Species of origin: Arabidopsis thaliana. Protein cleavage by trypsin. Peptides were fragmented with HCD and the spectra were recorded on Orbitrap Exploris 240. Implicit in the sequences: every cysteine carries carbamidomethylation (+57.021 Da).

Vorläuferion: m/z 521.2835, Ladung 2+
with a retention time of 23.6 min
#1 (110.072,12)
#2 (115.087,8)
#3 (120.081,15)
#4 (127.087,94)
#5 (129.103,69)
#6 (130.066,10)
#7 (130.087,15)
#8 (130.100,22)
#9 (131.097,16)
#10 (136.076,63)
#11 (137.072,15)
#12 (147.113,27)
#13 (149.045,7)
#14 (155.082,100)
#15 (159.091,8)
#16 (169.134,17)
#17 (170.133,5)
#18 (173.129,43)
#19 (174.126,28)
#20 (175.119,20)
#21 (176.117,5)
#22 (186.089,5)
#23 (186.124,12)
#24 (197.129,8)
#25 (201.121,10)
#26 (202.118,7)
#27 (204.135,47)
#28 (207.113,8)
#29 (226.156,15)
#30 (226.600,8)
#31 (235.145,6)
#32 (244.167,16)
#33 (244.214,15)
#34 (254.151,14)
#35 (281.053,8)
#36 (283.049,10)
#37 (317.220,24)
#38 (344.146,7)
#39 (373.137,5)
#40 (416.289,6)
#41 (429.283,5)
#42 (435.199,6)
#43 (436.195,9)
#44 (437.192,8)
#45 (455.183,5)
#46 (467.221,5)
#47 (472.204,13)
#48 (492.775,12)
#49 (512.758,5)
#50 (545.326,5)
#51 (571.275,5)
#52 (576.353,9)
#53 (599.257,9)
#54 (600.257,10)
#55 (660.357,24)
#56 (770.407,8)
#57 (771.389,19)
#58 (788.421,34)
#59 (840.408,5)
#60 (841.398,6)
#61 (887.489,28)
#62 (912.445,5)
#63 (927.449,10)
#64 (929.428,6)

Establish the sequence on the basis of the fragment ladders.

The uncharged mass of the precursor at m/z 521.2835 (2+) is 1040.552 Da.

The y ladder begins at 19.018 (water plus a proton) and is read from the C-terminus:
y1 147.113: +128.095 = K
y2 204.135: +57.022 = G
y3 317.220: +113.085 = L/I
y4 416.289: +99.069 = V
y5 545.326: +129.037 = E
y6 660.357: +115.031 = D
y7 788.421: +128.064 = Q
y8 887.489: +99.068 = V
MH+ exceeds the last y ion by 154.07, corresponding to a gap that could be G + P

Stepping through the b ions from the N-terminus, beginning from a proton (1.007):
b2 155.082: +154.075 = a gap that could be G + P
b3 254.151: +99.069 = V

That gives [154.075 Da]VQDEVLGK; these steps do not settle the rest. L stands for leucine or isoleucine, which have the same mass.

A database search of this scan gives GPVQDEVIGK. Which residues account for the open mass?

- GP: calculated 154.074, observed 154.075
Peptide mass: 1040.550 Da (calculated).

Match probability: 99%
Matched peaks:
b2: 155.082
a2: 127.087
y1-H2O: 129.103
y2: 204.135
y7: 788.421
y8: 887.489
y1: 147.113
y6: 660.357
y3: 317.220
y7-NH3: 771.389
int PV-CO: 169.134
b2-H2O: 137.072
a3: 226.156
y1-NH3: 130.087
b3: 254.151
int VQDE: 472.204
y9^2: 492.775
y2-H2O: 186.124
int PV: 197.129
y7-H2O: 770.407
int DEV: 344.146
y4: 416.289
int QDE: 373.137
y5: 545.326